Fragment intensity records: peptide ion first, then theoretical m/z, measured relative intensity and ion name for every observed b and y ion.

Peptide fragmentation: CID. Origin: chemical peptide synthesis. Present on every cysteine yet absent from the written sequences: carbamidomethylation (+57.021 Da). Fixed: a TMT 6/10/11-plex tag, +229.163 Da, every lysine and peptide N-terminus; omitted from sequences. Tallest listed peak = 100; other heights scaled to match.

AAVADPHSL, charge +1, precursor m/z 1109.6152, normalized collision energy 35
1) 372.244=7 <b(2)>
2) 453.246=3 <y(4)>
3) 471.313=10 <b(3)>
4) 542.350=6 <b(4)>
5) 639.310=1 <y(6)>
6) 657.377=100 <b(5)>
7) 809.415=1 <y(8)>
8) 891.489=2 <b(7)>
9) 978.521=2 <b(8)>

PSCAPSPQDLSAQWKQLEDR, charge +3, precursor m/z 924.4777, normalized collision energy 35
1) 290.146=4 <y(2)>
2) 414.255=5 <b(2)>
3) 419.188=3 <y(3)>
4) 532.273=2 <y(4)>
5) 574.286=11 <b(3)>
6) 602.338=5 <y(7)²⁺>
7) 645.323=24 <b(4)>
8) 660.331=4 <y(5)>
9) 666.367=7 <y(8)²⁺>
10) 701.886=8 <y(9)²⁺>
11) 742.376=4 <b(5)>
12) 745.402=6 <y(10)²⁺>
13) 801.944=47 <y(11)²⁺>
14) 829.408=24 <b(6)>
15) 859.457=8 <y(12)²⁺>
16) 972.013=12 <y(14)²⁺>
17) 1015.529=8 <y(15)²⁺>
18) 1017.589=14 <y(6)>
19) 1054.519=5 <b(8)>
20) 1056.551=18 <b(15)²⁺>
21) 1064.055=30 <y(16)²⁺>
22) 1099.574=10 <y(17)²⁺>
23) 1120.580=8 <b(16)²⁺>
24) 1169.546=44 <b(9)>
25) 1177.122=5 <b(17)²⁺>
26) 1179.589=2 <y(18)²⁺>
27) 1203.668=5 <y(7)>
28) 1223.105=3 <y(19)²⁺>
29) 1241.644=41 <b(18)²⁺>
30) 1282.630=5 <b(10)>
31) 1299.157=100 <b(19)²⁺>
32) 1331.727=2 <y(8)>
33) 1369.662=4 <b(11)>
34) 1402.764=5 <y(9)>
35) 1440.699=4 <b(12)>
36) 1489.796=4 <y(10)>
37) 1568.758=3 <b(13)>
38) 1602.880=5 <y(11)>
39) 1754.837=1 <b(14)>
40) 1845.966=1 <y(13)>
41) 1943.018=1 <y(14)>

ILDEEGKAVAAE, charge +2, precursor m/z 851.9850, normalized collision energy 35
1) 343.254=29 <b(1)>
2) 456.338=9 <b(2)>
3) 571.365=54 <b(3)>
4) 622.369=29 <b(7)²⁺>
5) 624.319=2 <y(10)²⁺>
6) 657.887=53 <b(8)²⁺>
7) 680.862=2 <y(11)²⁺>
8) 700.408=12 <b(4)>
9) 707.421=99 <b(9)²⁺>
10) 742.940=100 <b(10)²⁺>
11) 778.458=55 <b(11)²⁺>
12) 817.498=6 <y(6)>
13) 829.450=48 <b(5)>
14) 874.520=16 <y(7)>
15) 886.472=4 <b(6)>
16) 1003.562=9 <y(8)>
17) 1132.605=39 <y(9)>
18) 1243.730=4 <b(7)>
19) 1247.632=11 <y(10)>
20) 1314.767=2 <b(8)>
21) 1360.716=26 <y(11)>
22) 1413.835=1 <b(9)>

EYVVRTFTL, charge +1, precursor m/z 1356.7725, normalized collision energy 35
1) 522.276=18 <b(2)>
2) 621.345=31 <b(3)>
3) 637.367=3 <y(5)>
4) 720.413=26 <b(4)>
5) 736.435=3 <y(6)>
6) 835.504=6 <y(7)>
7) 876.514=21 <b(5)>
8) 977.562=5 <b(6)>
9) 998.567=100 <y(8)>
10) 1124.630=7 <b(7)>
11) 1225.678=20 <b(8)>

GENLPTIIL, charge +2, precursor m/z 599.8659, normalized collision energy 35
1) 245.186=29 <y(2)>
2) 556.370=24 <y(5)>
3) 643.361=29 <b(4)>
4) 841.462=10 <b(6)>
5) 954.546=100 <b(7)>

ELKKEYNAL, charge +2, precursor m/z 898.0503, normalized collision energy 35
1) 359.213=7 <b(1)>
2) 472.297=4 <b(2)>
3) 593.910=22 <b(4)²⁺>
4) 658.431=70 <b(5)²⁺>
5) 662.405=8 <y(7)²⁺>
6) 718.948=32 <y(8)²⁺>
7) 739.963=27 <b(6)²⁺>
8) 796.984=100 <b(7)²⁺>
9) 829.555=12 <b(3)>
10) 832.503=62 <b(8)²⁺>
11) 966.546=14 <y(6)>
12) 1186.813=2 <b(4)>
13) 1315.855=3 <b(5)>
14) 1323.804=9 <y(7)>
15) 1436.888=13 <y(8)>
16) 1478.919=2 <b(6)>

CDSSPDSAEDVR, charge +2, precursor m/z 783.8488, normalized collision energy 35
1) 274.187=52 <y(2)>
2) 389.214=4 <y(3)>
3) 390.201=3 <b(1)>
4) 505.228=28 <b(2)>
5) 589.294=2 <y(5)>
6) 592.260=7 <b(3)>
7) 676.326=40 <y(6)>
8) 679.292=16 <b(4)>
9) 888.406=8 <y(8)>
10) 891.372=49 <b(6)>
11) 975.438=3 <y(9)>
12) 978.404=3 <b(7)>
13) 1049.441=3 <b(8)>
14) 1062.470=28 <y(10)>
15) 1177.497=5 <y(11)>
16) 1178.483=12 <b(9)>
17) 1293.510=100 <b(10)>
18) 1392.579=7 <b(11)>

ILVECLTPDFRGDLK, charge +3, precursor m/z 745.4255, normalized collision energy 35
1) 343.254=6 <b(1)>
2) 376.276=4 <y(1)>
3) 456.338=6 <b(2)>
4) 482.793=100 <y(6)²⁺>
5) 489.360=19 <y(2)>
6) 555.407=6 <b(3)>
7) 588.832=5 <y(8)²⁺>
8) 604.387=1 <y(3)>
9) 639.356=1 <y(9)²⁺>
10) 661.408=7 <y(4)>
11) 684.449=7 <b(4)>
12) 695.898=1 <y(10)²⁺>
13) 775.914=10 <y(11)²⁺>
14) 787.434=3 <b(11)²⁺>
15) 815.945=1 <b(12)²⁺>
16) 840.435=7 <y(12)²⁺>
17) 844.480=4 <b(5)>
18) 873.458=22 <b(13)²⁺>
19) 889.969=10 <y(13)²⁺>
20) 930.000=2 <b(14)²⁺>
21) 946.511=20 <y(14)²⁺>
22) 957.564=5 <b(6)>
23) 964.578=2 <y(6)>
24) 1058.612=9 <b(7)>
25) 1176.657=2 <y(8)>
26) 1270.691=30 <b(9)>

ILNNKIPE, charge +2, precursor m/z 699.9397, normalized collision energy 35
1) 245.113=3 <y(2)>
2) 343.254=6 <b(1)>
3) 456.338=5 <b(2)>
4) 521.345=42 <b(5)²⁺>
5) 570.381=3 <b(3)>
6) 577.887=100 <b(6)²⁺>
7) 626.413=2 <b(7)²⁺>
8) 684.424=3 <b(4)>
9) 715.455=2 <y(4)>
10) 829.498=2 <y(5)>
11) 943.541=5 <y(6)>
12) 1041.682=2 <b(5)>
13) 1056.625=9 <y(7)>
14) 1154.766=6 <b(6)>

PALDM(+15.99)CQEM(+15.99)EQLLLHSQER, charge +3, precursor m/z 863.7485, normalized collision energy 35
1) 398.260=20 <b(2)>
2) 511.344=20 <b(3)>
3) 519.252=60 <y(4)>
4) 562.315=10 <y(9)²⁺>
5) 626.371=50 <b(4)>
6) 656.311=100 <y(5)>
7) 700.354=10 <y(11)²⁺>
8) 764.875=10 <y(12)²⁺>
9) 769.395=80 <y(6)>
10) 773.406=30 <b(5)>
11) 828.904=20 <y(13)²⁺>
12) 882.479=60 <y(7)>
13) 933.437=20 <b(6)>
14) 982.437=20 <y(15)²⁺>
15) 995.563=30 <y(8)>
16) 1035.997=20 <b(15)²⁺>
17) 1061.496=30 <b(7)>
18) 1079.513=10 <b(16)²⁺>
19) 1123.622=20 <y(9)>
20) 1190.538=30 <b(8)>
21) 1208.063=10 <b(18)²⁺>

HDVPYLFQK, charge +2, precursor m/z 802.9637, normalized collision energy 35
1) 339.692=4 <b(4)²⁺>
2) 367.229=10 <b(1)>
3) 376.276=10 <y(1)>
4) 482.256=90 <b(2)>
5) 504.334=9 <y(2)>
6) 581.324=52 <b(3)>
7) 651.403=16 <y(3)>
8) 678.377=2 <b(4)>
9) 764.487=8 <y(4)>
10) 841.441=4 <b(5)>
11) 927.550=6 <y(5)>
12) 954.525=7 <b(6)>
13) 1024.603=100 <y(6)>
14) 1101.593=5 <b(7)>
15) 1123.671=50 <y(7)>
16) 1229.652=6 <b(8)>
17) 1238.698=18 <y(8)>

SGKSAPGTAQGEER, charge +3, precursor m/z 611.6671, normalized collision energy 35
1) 175.119=6 <y(1)>
2) 304.162=45 <y(2)>
3) 309.646=1 <y(5)²⁺>
4) 317.202=4 <b(1)>
5) 366.244=8 <b(3)²⁺>
6) 374.224=2 <b(2)>
7) 395.688=9 <y(7)²⁺>
8) 409.760=21 <b(4)²⁺>
9) 433.204=2 <y(3)>
10) 445.279=67 <b(5)²⁺>
11) 472.725=9 <y(9)²⁺>
12) 490.226=6 <y(4)>
13) 493.805=7 <b(6)²⁺>
14) 508.244=5 <y(10)²⁺>
15) 522.316=15 <b(7)²⁺>
16) 551.760=12 <y(11)²⁺>
17) 572.840=45 <b(8)²⁺>
18) 618.284=4 <y(5)>
19) 672.388=26 <b(10)²⁺>
20) 689.321=8 <y(6)>
21) 700.899=14 <b(11)²⁺>
22) 730.389=4 <y(12)²⁺>
23) 731.482=4 <b(3)>
24) 758.899=14 <y(13)²⁺>
25) 765.420=100 <b(12)²⁺>
26) 790.369=6 <y(7)>
27) 818.514=5 <b(4)>
28) 829.941=55 <b(13)²⁺>
29) 847.390=9 <y(8)>
30) 889.551=15 <b(5)>
31) 944.443=45 <y(9)>
32) 1015.480=5 <y(10)>
33) 1102.512=4 <y(11)>
34) 1215.710=1 <b(9)>

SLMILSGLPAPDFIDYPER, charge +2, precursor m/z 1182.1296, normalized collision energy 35
1) 430.286=11 <b(2)>
2) 561.327=22 <b(3)>
3) 564.278=56 <y(4)>
4) 674.411=33 <b(4)>
5) 787.495=33 <b(5)>
6) 874.527=22 <b(6)>
7) 931.548=44 <b(7)>
8) 939.457=33 <y(7)>
9) 1044.632=78 <b(8)>
10) 1141.685=11 <b(9)>
11) 1151.537=11 <y(9)>
12) 1319.627=100 <y(11)>
13) 1489.732=22 <y(13)>
14) 1576.764=22 <y(14)>
15) 1689.848=11 <y(15)>
16) 1799.981=22 <b(15)>